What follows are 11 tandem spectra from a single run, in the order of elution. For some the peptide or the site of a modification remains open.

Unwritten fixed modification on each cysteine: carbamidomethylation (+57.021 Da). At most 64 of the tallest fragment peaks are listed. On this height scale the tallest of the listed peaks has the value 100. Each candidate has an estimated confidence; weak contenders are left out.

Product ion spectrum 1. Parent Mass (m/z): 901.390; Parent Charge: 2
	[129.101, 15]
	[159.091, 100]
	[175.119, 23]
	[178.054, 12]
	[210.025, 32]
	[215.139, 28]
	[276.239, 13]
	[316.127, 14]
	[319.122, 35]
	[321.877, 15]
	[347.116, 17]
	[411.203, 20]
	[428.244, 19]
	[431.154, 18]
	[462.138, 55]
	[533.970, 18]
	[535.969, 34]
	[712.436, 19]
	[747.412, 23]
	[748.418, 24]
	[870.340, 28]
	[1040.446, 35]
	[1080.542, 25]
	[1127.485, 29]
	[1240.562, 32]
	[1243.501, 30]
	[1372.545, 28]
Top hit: CWDVCFADYRPPSK with an M+1 precursor
Probability: 90%
Calculated monoisotopic mass: 1799.7760 Da; Explained intensity: 46%; Residues the ladder does not order: C1-W2, F6-D8, Y9-R10, P11-K14
What each peak is:
	[129.101, 15] y1-H2O
	[159.091, 100] immonium W
	[175.119, 23] n/a
	[178.054, 12] n/a
	[210.025, 32] n/a
	[215.139, 28] n/a
	[276.239, 13] n/a
	[316.127, 14] n/a
	[319.122, 35] a2
	[321.877, 15] n/a
	[347.116, 17] b2
	[411.203, 20] n/a
	[428.244, 19] y4
	[431.154, 18] n/a
	[462.138, 55] b3
	[533.970, 18] n/a
	[535.969, 34] n/a
	[712.436, 19] n/a
	[747.412, 23] y6
	[748.418, 24] y6 iso1
	[870.340, 28] n/a
	[1040.446, 35] n/a
	[1080.542, 25] y9
	[1127.485, 29] n/a
	[1240.562, 32] y10
	[1243.501, 30] n/a
	[1372.545, 28] n/a

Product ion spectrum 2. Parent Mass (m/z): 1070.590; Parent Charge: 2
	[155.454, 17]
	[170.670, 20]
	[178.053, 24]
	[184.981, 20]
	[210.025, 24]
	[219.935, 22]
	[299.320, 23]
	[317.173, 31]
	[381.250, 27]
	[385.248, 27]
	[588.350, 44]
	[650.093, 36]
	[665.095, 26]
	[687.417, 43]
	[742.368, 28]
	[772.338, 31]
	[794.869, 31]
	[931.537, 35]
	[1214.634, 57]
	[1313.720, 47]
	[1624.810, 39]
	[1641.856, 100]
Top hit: LITAVAEQVNNDAIVGDRLK with an M+1 precursor
Probability: 90%
Calculated monoisotopic mass: 2138.1695 Da; Explained intensity: 38%; Residues the ladder does not order: L1-V5, A6-Q8, V9-I14, G16-K20
What each peak is:
	[155.454, 17] n/a
	[170.670, 20] n/a
	[178.053, 24] n/a
	[184.981, 20] n/a
	[210.025, 24] n/a
	[219.935, 22] n/a
	[299.320, 23] n/a
	[317.173, 31] n/a
	[381.250, 27] b4-H2O
	[385.248, 27] int ITAV
	[588.350, 44] y5
	[650.093, 36] n/a
	[665.095, 26] n/a
	[687.417, 43] y6
	[742.368, 28] n/a
	[772.338, 31] n/a
	[794.869, 31] n/a
	[931.537, 35] n/a
	[1214.634, 57] n/a
	[1313.720, 47] y12
	[1624.810, 39] n/a
	[1641.856, 100] y15

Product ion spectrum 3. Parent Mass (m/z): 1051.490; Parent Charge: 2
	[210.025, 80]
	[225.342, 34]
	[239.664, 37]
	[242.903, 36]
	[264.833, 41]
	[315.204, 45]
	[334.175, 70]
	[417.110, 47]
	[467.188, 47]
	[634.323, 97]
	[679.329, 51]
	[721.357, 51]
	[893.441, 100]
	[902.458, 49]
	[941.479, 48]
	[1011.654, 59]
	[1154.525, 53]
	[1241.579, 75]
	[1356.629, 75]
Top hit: IGYYTFDGYQTASPAYQR with an M+1 precursor
Probability: 90%
Calculated monoisotopic mass: 2099.9589 Da; Explained intensity: 43%; Residues the ladder does not order: I1-Y3, Y4-F6, G8-Q10, T11-A12, P14-R18
What each peak is:
	[210.025, 80] n/a
	[225.342, 34] n/a
	[239.664, 37] n/a
	[242.903, 36] n/a
	[264.833, 41] n/a
	[315.204, 45] n/a
	[334.175, 70] b3
	[417.110, 47] n/a
	[467.188, 47] n/a
	[634.323, 97] y5
	[679.329, 51] n/a
	[721.357, 51] y6
	[893.441, 100] y8
	[902.458, 49] n/a
	[941.479, 48] n/a
	[1011.654, 59] n/a
	[1154.525, 53] n/a
	[1241.579, 75] y11
	[1356.629, 75] y12

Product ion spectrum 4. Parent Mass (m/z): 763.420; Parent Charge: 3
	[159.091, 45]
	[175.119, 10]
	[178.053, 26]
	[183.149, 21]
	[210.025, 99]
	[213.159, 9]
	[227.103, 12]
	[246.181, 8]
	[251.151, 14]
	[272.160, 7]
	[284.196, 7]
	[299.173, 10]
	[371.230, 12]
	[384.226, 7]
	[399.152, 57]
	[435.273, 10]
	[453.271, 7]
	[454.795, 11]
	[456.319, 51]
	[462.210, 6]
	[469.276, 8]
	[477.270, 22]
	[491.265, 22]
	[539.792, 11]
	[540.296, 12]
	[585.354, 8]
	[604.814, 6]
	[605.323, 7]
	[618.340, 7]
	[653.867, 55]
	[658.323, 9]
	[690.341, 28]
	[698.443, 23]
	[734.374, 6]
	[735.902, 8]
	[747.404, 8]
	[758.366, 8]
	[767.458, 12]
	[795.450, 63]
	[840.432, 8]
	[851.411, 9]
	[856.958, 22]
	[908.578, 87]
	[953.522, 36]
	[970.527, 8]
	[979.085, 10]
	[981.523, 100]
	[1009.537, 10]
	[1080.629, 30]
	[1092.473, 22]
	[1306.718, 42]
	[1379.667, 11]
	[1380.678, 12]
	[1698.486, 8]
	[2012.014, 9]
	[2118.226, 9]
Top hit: KAARPDGVWPEGDPLLEPIVK with an M+1 precursor
Probability: 90%
Calculated monoisotopic mass: 2286.2372 Da; Explained intensity: 59%; Residues the ladder does not order: K1-V8, G12-D13, P14-L15, P18-I19, V20-K21
What each peak is:
	[159.091, 45] immonium W
	[175.119, 10] n/a
	[178.053, 26] n/a
	[183.149, 21] n/a
	[210.025, 99] n/a
	[213.159, 9] int IV
	[227.103, 12] int PE
	[246.181, 8] y2
	[251.151, 14] n/a
	[272.160, 7] n/a
	[284.196, 7] n/a
	[299.173, 10] n/a
	[371.230, 12] n/a
	[384.226, 7] n/a
	[399.152, 57] int PEGD
	[435.273, 10] n/a
	[453.271, 7] int PLLE
	[454.795, 11] y8^2+
	[456.319, 51] y4
	[462.210, 6] n/a
	[469.276, 8] n/a
	[477.270, 22] n/a
	[491.265, 22] b9^2+
	[539.792, 11] b10^2+
	[540.296, 12] b10^2+ iso1
	[585.354, 8] y5
	[604.814, 6] n/a
	[605.323, 7] n/a
	[618.340, 7] n/a
	[653.867, 55] y12^2+
	[658.323, 9] n/a
	[690.341, 28] b13^2+
	[698.443, 23] y6
	[734.374, 6] n/a
	[735.902, 8] n/a
	[747.404, 8] n/a
	[758.366, 8] n/a
	[767.458, 12] n/a
	[795.450, 63] b8
	[840.432, 8] n/a
	[851.411, 9] n/a
	[856.958, 22] n/a
	[908.578, 87] y8
	[953.522, 36] n/a
	[970.527, 8] n/a
	[979.085, 10] n/a
	[981.523, 100] b9
	[1009.537, 10] n/a
	[1080.629, 30] y10
	[1092.473, 22] n/a
	[1306.718, 42] y12
	[1379.667, 11] b13
	[1380.678, 12] b13 iso1
	[1698.486, 8] n/a
	[2012.014, 9] n/a
	[2118.226, 9] n/a

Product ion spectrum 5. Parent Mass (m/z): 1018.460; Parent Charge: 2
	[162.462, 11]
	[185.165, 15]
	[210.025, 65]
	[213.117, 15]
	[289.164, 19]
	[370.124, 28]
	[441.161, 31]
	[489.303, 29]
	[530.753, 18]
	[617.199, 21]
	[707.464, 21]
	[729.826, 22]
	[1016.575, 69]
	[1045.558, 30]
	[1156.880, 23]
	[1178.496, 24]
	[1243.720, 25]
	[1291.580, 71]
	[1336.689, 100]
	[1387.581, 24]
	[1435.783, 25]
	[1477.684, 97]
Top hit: EEEAVSVLSCNNWDINR with an M+1 precursor
Probability: 90%
Calculated monoisotopic mass: 2033.9113 Da; Explained intensity: 35%; Residues the ladder does not order: E1-V5, S6-V7, S9-I15, N16-R17
What each peak is:
	[162.462, 11] n/a
	[185.165, 15] n/a
	[210.025, 65] n/a
	[213.117, 15] n/a
	[289.164, 19] y2
	[370.124, 28] b3-H2O
	[441.161, 31] b4-H2O
	[489.303, 29] n/a
	[530.753, 18] n/a
	[617.199, 21] n/a
	[707.464, 21] n/a
	[729.826, 22] n/a
	[1016.575, 69] n/a
	[1045.558, 30] n/a
	[1156.880, 23] n/a
	[1178.496, 24] y9
	[1243.720, 25] n/a
	[1291.580, 71] y10
	[1336.689, 100] n/a
	[1387.581, 24] n/a
	[1435.783, 25] n/a
	[1477.684, 97] y12

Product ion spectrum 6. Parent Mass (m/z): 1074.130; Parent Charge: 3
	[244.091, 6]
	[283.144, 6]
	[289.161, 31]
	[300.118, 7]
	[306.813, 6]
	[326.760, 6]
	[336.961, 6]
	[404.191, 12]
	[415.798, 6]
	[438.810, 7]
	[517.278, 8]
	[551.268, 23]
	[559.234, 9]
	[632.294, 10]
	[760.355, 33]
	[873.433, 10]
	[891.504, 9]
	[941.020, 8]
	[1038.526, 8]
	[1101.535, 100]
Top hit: AASAEETNNESEVNELDADEPMLQDLDNR with an M+1 precursor
Probability: 30%
Other possibilities: AASAEETNNESEVN[Deamidated]ELDADEPMLQDLDNR (confidence 20%); AASAEETN[Deamidated]NESEVNELDADEPMLQDLDNR (confidence 20%); AASAEETNN[Deamidated]ESEVNELDADEPMLQDLDNR (confidence 20%)
What each peak is under the best match:
	[244.091, 6] int NE
	[283.144, 6] b4-H2O
	[289.161, 31] y2
	[300.118, 7] n/a
	[306.813, 6] n/a
	[326.760, 6] n/a
	[336.961, 6] n/a
	[404.191, 12] y3
	[415.798, 6] n/a
	[438.810, 7] n/a
	[517.278, 8] y4
	[551.268, 23] y9^2+
	[559.234, 9] b6
	[632.294, 10] y5
	[760.355, 33] y6
	[873.433, 10] y7
	[891.504, 9] n/a
	[941.020, 8] n/a
	[1038.526, 8] n/a
	[1101.535, 100] y9

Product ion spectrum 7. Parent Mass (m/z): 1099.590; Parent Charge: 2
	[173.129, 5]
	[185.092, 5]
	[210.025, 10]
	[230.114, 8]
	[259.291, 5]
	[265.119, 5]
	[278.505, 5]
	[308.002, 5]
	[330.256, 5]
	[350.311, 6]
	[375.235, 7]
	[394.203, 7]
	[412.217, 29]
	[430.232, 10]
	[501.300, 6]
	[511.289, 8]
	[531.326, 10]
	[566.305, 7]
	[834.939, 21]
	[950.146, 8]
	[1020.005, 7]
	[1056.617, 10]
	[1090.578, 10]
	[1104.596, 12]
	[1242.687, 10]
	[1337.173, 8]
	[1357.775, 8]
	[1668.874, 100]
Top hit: QTSIVPSQNWGGQGLLGVSIR with an M+1 precursor
Probability: 90%
Calculated monoisotopic mass: 2196.1651 Da; Explained intensity: 68%; Residues the ladder does not order: Q1-T2, S3-I4, P6-N9, G11-L16, G17-V18, S19-R21
What each peak is:
	[173.129, 5] n/a
	[185.092, 5] int PS
	[210.025, 10] n/a
	[230.114, 8] b2
	[259.291, 5] n/a
	[265.119, 5] n/a
	[278.505, 5] n/a
	[308.002, 5] n/a
	[330.256, 5] n/a
	[350.311, 6] n/a
	[375.235, 7] y3
	[394.203, 7] n/a
	[412.217, 29] b4-H2O
	[430.232, 10] b4
	[501.300, 6] n/a
	[511.289, 8] b5-H2O
	[531.326, 10] y5
	[566.305, 7] n/a
	[834.939, 21] y16^2+
	[950.146, 8] n/a
	[1020.005, 7] n/a
	[1056.617, 10] y11
	[1090.578, 10] precursor-NH3^2+
	[1104.596, 12] n/a
	[1242.687, 10] y12
	[1337.173, 8] n/a
	[1357.775, 8] n/a
	[1668.874, 100] y16

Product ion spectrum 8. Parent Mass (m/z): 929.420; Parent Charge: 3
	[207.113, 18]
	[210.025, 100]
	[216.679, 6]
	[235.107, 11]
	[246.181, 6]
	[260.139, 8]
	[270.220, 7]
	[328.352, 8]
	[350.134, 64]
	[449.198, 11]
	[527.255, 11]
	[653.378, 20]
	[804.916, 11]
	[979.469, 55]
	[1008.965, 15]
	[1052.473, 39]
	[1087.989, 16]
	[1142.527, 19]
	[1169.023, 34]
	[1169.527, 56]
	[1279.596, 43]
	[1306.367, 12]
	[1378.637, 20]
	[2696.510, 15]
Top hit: YADVYASSCYN[Deamidated]LVHYPSFYYFR
Probability: 90%
Calculated monoisotopic mass: 2785.2159 Da; Explained intensity: 61%; Residues the ladder does not order: Y1-A2, S8-L12, P16-R22
What each peak is:
	[207.113, 18] a2
	[210.025, 100] n/a
	[216.679, 6] n/a
	[235.107, 11] b2
	[246.181, 6] n/a
	[260.139, 8] n/a
	[270.220, 7] n/a
	[328.352, 8] n/a
	[350.134, 64] b3
	[449.198, 11] b4
	[527.255, 11] n/a
	[653.378, 20] n/a
	[804.916, 11] n/a
	[979.469, 55] y7
	[1008.965, 15] y15^2+
	[1052.473, 39] y16^2+
	[1087.989, 16] y17^2+
	[1142.527, 19] y8
	[1169.023, 34] n/a
	[1169.527, 56] y18^2+
	[1279.596, 43] y9
	[1306.367, 12] n/a
	[1378.637, 20] y10
	[2696.510, 15] n/a

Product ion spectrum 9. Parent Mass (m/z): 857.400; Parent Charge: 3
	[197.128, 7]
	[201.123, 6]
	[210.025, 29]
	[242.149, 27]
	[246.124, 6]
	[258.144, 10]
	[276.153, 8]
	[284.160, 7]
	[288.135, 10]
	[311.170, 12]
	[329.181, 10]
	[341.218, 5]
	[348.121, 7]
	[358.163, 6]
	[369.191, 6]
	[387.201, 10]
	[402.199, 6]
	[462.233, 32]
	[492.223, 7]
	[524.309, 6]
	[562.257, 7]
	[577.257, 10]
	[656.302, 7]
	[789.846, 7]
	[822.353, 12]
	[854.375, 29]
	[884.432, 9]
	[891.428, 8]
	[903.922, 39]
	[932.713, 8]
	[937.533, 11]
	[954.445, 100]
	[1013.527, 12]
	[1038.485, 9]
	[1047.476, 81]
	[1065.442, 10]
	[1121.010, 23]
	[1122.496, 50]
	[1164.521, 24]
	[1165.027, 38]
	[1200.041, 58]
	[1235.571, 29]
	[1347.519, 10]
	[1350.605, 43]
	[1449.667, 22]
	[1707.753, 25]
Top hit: AVASFWTVEEVDLGKDMNDWEK with an M+1 precursor
Probability: 99%
Calculated monoisotopic mass: 2568.1843 Da; Explained intensity: 83%; Residues the ladder does not order: A1-V2, G14-D16, M17-N18, E21-K22
What each peak is:
	[197.128, 7] n/a
	[201.123, 6] int TV
	[210.025, 29] n/a
	[242.149, 27] b3
	[246.124, 6] n/a
	[258.144, 10] y2-H2O
	[276.153, 8] y2
	[284.160, 7] n/a
	[288.135, 10] int WT
	[311.170, 12] b4-H2O
	[329.181, 10] b4
	[341.218, 5] n/a
	[348.121, 7] n/a
	[358.163, 6] int VEE
	[369.191, 6] int WTV-H2O
	[387.201, 10] int WTV
	[402.199, 6] n/a
	[462.233, 32] y3
	[492.223, 7] int ASFW
	[524.309, 6] n/a
	[562.257, 7] n/a
	[577.257, 10] y4
	[656.302, 7] n/a
	[789.846, 7] y13^2+
	[822.353, 12] y6
	[854.375, 29] y14^2+
	[884.432, 9] n/a
	[891.428, 8] n/a
	[903.922, 39] y15^2+
	[932.713, 8] n/a
	[937.533, 11] n/a
	[954.445, 100] y16^2+
	[1013.527, 12] n/a
	[1038.485, 9] y17-H2O^2+
	[1047.476, 81] y17^2+
	[1065.442, 10] n/a
	[1121.010, 23] y18^2+
	[1122.496, 50] y9
	[1164.521, 24] y19^2+
	[1165.027, 38] y19^2+ iso1
	[1200.041, 58] y20^2+
	[1235.571, 29] y10
	[1347.519, 10] n/a
	[1350.605, 43] y11
	[1449.667, 22] y12
	[1707.753, 25] y14

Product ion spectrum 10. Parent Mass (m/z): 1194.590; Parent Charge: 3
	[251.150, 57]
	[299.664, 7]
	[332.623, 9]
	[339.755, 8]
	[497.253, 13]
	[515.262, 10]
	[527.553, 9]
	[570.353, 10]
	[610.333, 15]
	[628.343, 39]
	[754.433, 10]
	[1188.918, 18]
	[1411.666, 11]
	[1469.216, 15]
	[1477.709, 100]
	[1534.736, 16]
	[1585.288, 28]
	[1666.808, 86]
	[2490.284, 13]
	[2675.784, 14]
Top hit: RQTEIAESKIAGFQEQIDAAMGAEAMVTQLTDK with an M+1 precursor
Probability: 30%
Other possibilities: HLYTLPGNDVINAMSFSPNRYWLCAAVGSSIK (confidence 15%); RQTEIAESKIAGFQEQIDAAMGAEAMVTQ[Deamidated]LTDK (confidence 10%); RQTEIAESKIAGFQ[Deamidated]EQIDAAMGAEAMVTQLTDK (confidence 10%)
What each peak is under the best match:
	[251.150, 57] n/a
	[299.664, 7] n/a
	[332.623, 9] n/a
	[339.755, 8] n/a
	[497.253, 13] b4-H2O
	[515.262, 10] b4
	[527.553, 9] n/a
	[570.353, 10] n/a
	[610.333, 15] b5-H2O
	[628.343, 39] b5
	[754.433, 10] n/a
	[1188.918, 18] n/a
	[1411.666, 11] n/a
	[1469.216, 15] n/a
	[1477.709, 100] n/a
	[1534.736, 16] n/a
	[1585.288, 28] n/a
	[1666.808, 86] n/a
	[2490.284, 13] n/a
	[2675.784, 14] n/a

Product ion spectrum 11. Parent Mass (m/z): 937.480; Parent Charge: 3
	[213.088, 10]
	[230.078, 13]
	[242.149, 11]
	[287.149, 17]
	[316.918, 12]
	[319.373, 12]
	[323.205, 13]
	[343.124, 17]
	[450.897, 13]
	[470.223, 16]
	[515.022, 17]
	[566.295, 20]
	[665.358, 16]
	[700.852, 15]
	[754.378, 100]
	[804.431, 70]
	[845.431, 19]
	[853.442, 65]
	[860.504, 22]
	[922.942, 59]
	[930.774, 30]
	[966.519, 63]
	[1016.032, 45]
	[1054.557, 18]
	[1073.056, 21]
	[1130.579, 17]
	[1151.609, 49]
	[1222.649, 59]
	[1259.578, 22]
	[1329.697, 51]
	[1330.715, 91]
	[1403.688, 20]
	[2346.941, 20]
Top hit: KMNQIDEDATLSQLANALVTSFGASGK with an M+1 precursor
Probability: 60%
Other possibilities: KMNQIDEDATLSQ[Deamidated]LANALVTSFGASGK (confidence 15%); KMN[Deamidated]QIDEDATLSQLANALVTSFGASGK (confidence 10%)
What each peak is under the best match:
	[213.088, 10] n/a
	[230.078, 13] n/a
	[242.149, 11] n/a
	[287.149, 17] n/a
	[316.918, 12] n/a
	[319.373, 12] n/a
	[323.205, 13] n/a
	[343.124, 17] n/a
	[450.897, 13] n/a
	[470.223, 16] n/a
	[515.022, 17] n/a
	[566.295, 20] y6
	[665.358, 16] n/a
	[700.852, 15] n/a
	[754.378, 100] y8
	[804.431, 70] n/a
	[845.431, 19] n/a
	[853.442, 65] y9
	[860.504, 22] n/a
	[922.942, 59] n/a
	[930.774, 30] n/a
	[966.519, 63] y10
	[1016.032, 45] n/a
	[1054.557, 18] n/a
	[1073.056, 21] n/a
	[1130.579, 17] n/a
	[1151.609, 49] y12
	[1222.649, 59] y13
	[1259.578, 22] b11
	[1329.697, 51] n/a
	[1330.715, 91] n/a
	[1403.688, 20] n/a
	[2346.941, 20] n/a

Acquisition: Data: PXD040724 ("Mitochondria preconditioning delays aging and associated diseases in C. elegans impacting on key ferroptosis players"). The sample material stems from Caenorhabditis elegans. Conditions of this sample: material: whole worms; extract: tryptic digest of worm lysate. Protein digestion was performed with trypsin. Data were collected on Q Exactive.